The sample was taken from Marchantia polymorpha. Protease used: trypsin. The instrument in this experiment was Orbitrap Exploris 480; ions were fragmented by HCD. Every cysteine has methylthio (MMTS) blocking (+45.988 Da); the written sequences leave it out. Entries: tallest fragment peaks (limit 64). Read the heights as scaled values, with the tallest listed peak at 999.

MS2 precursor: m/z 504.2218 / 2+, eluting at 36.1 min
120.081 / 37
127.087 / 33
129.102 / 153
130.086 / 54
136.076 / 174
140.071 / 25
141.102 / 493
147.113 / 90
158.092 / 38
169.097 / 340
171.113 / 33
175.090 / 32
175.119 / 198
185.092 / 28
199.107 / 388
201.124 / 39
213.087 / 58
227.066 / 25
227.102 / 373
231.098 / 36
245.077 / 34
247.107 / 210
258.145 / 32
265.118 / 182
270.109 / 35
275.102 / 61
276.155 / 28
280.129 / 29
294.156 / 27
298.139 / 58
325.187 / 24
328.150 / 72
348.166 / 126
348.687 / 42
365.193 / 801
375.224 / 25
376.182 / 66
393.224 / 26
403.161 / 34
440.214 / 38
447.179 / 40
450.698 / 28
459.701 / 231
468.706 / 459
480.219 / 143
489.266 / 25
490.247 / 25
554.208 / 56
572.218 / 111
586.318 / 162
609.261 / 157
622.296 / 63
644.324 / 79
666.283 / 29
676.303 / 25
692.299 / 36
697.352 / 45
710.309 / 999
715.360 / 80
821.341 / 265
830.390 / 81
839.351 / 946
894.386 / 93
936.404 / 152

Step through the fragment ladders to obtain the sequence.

The precursor is at m/z 504.2218, its charge is 2+, and its neutral mass is 1006.429 Da.

The y-ion series, read from the C-terminus, with a start of 19.018 (water plus a proton):
y1 175.119: +156.101 = R
y2 365.193: +190.074 = W(+3.99)
y3 480.219: +115.026 = D
y4 609.261: +129.042 = E
y5 710.309: +101.048 = T
y6 839.351: +129.042 = E
y7 936.404: +97.053 = P
Spacing between the final y ion and MH+: 71.03 = A

In the b series, reading runs from the N-terminus and begins at a proton (1.007):
b2 169.097: +168.090 = a gap that may be A + P (this step gives no order)
b3 298.139: +129.042 = E

The match is APETEDW[Trp->Kynurenin]R (calculated mass 1006.436 Da).

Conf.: 90%
Fragment assignments: {"175.119": "y1", "365.193": "y2", "480.219": "y3", "609.261": "y4", "710.309": "y5", "839.351": "y6", "936.404": "y7", "468.706": "y7²⁺", "169.097": "b2", "298.139": "b3", "158.092": "y1-NH3", "348.166": "y2-NH3", "692.299": "y5-H2O", "821.341": "y6-H2O", "459.701": "y7-H2O²⁺", "280.129": "b3-H2O", "141.102": "a2", "199.107": "internal PE-CO", "213.087": "internal ET-H2O", "227.066": "internal ED-H2O", "227.102": "internal PE", "231.098": "internal ET", "245.077": "internal ED", "328.150": "internal PET", "572.218": "internal PETED"}